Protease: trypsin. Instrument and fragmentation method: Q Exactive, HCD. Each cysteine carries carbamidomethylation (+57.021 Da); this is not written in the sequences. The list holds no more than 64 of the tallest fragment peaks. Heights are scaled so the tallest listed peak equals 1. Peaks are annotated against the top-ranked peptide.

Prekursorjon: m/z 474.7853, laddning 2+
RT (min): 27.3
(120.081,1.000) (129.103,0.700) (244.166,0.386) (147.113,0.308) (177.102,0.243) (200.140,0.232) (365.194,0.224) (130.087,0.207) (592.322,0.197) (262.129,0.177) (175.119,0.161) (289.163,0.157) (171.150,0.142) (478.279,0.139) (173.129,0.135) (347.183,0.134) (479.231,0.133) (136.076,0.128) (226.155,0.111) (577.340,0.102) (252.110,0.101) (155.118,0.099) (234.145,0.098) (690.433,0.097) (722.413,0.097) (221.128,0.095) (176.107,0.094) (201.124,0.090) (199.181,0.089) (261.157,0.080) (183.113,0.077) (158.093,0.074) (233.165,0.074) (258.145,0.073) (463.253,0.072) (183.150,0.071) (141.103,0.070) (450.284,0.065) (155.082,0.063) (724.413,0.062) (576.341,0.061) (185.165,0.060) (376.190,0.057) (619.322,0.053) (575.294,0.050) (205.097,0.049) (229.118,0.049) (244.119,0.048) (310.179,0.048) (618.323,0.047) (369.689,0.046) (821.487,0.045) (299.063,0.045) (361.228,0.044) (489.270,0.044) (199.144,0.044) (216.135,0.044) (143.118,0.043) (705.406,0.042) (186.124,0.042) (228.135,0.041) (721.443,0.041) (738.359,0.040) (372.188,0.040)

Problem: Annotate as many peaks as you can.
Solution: y1-H2O = 129.103 | y1-NH3 = 130.087 | y1 = 147.113 | a2 = 200.140 | y2-H2O = 226.155 | b2 = 228.135 | y2 = 244.166 | b3-H2O = 347.183 | b3 = 365.194 | internal-IHNL = 478.279 | b5-NH3 = 575.294 | b5 = 592.322 | b6 = 705.406 | y6 = 721.443

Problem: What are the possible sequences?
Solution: NIHNLIPK
Probability correct: 99%
Next best: none close

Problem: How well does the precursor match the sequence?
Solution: The calculated m/z is 474.7849, so the error is +0.8 ppm.

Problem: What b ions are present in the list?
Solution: b2, b3, b5 and b6.

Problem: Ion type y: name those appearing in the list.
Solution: y1, y2 and y6.

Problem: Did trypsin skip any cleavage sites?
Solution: The peptide contains none.